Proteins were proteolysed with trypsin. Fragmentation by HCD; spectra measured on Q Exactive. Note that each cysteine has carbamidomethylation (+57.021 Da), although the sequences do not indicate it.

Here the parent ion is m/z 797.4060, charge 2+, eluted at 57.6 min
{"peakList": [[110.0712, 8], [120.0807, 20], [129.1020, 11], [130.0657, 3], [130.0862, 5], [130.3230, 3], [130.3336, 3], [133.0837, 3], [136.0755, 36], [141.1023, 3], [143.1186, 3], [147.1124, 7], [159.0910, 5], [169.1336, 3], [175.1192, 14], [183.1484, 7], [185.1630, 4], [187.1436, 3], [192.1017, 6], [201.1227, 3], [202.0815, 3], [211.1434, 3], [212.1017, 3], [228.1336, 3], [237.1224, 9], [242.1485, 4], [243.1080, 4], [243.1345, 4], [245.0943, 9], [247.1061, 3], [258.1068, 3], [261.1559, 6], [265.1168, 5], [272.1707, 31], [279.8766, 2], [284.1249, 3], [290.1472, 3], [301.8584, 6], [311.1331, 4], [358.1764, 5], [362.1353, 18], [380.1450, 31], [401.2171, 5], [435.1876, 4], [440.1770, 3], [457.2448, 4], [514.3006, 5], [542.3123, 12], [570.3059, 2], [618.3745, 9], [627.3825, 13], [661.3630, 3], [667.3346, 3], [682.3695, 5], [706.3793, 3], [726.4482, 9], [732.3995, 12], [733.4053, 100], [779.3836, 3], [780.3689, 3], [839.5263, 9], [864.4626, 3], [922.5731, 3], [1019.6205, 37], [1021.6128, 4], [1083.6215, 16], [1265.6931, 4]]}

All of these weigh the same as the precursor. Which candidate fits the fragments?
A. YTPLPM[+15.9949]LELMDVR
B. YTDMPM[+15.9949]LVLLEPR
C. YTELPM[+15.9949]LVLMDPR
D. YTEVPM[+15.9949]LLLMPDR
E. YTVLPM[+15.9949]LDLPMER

B

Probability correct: 99%
Peak annotations: y1 at 175.1192, y2 at 272.1707, y3 at 401.2171, y4 at 514.3006, y5 at 627.3825, y6 at 726.4482, y7 at 839.5263, y9 at 1083.6215, y9++ at 542.3123, b2 at 265.1168, b3 at 380.1450, y8-CH4SO at 922.5731, y9-CH4SO at 1019.6205, y11-CH4SO at 1265.6931, b2-H2O at 247.1061, b3-H2O at 362.1353, a2 at 237.1224, internal PM[+15.9949]L at 358.1764, internal PM[+15.9949]LV at 457.2448, Y immonium at 136.0755